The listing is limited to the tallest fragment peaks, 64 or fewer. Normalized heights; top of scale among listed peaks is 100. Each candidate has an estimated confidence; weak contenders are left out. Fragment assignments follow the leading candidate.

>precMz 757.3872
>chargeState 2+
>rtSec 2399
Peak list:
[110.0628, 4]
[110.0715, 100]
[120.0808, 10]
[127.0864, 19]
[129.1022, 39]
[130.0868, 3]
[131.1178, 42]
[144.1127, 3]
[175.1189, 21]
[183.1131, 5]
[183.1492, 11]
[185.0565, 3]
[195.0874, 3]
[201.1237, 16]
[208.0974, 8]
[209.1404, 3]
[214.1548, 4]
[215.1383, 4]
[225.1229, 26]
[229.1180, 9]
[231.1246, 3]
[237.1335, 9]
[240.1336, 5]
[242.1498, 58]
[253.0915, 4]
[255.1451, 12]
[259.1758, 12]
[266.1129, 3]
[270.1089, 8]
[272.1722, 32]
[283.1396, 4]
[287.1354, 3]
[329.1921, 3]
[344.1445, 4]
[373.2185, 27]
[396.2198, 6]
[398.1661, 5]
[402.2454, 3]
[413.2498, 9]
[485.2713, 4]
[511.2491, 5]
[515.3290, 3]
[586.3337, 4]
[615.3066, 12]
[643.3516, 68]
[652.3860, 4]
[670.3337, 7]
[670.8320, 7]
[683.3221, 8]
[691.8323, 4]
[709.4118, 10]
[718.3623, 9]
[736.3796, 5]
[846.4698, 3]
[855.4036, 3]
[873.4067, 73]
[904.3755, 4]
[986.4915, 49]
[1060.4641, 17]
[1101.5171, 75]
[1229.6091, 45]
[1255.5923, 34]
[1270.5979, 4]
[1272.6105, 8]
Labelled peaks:
  175.12 y1 +R
  272.17 y2 +P
  373.22 y3 +T
  586.33 y5 +NV
  643.35 y6 +G
  873.41 y8 +DD
  986.49 y9 +I
  1101.52 y10 +D
  1272.61 y11 +K(carb)
  242.15 b2 +LQ
  413.25 b3 +K(carb)
  670.33 b12++
  255.15 y2-NH3
  855.40 y8-H2O
  1255.59 y11-NH3
  691.83 y12-H2O++
  225.12 b2-NH3
  396.22 b3-NH3
  511.25 b4-NH3
  214.15 a2
  183.11 int(VT-H2O)
  201.12 int(VT)
  229.12 int(DI)
  287.14 int(K(carb)D)
  344.14 int(DID)
  670.83 b12++ 13C
What it could be:
1. LQK(carb)DIDDGNVTPR, probable, 90%
PTMs: carbamylation on K3
Formula: C62H104N20O24
Mass error: +4.4 ppm
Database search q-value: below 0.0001
Source protein: Tr-type G domain-containing protein (DPMN_107685, A0A9D4K7C8)
Protein's organism: Dreissena polymorpha
Residues the ladder does not order: L1-Q2, N9-V10

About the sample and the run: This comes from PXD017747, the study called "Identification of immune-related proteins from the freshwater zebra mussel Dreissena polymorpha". The specimen is from Dreissena polymorpha. The proteins underwent trypsin digestion. The instrument was Q Exactive HF.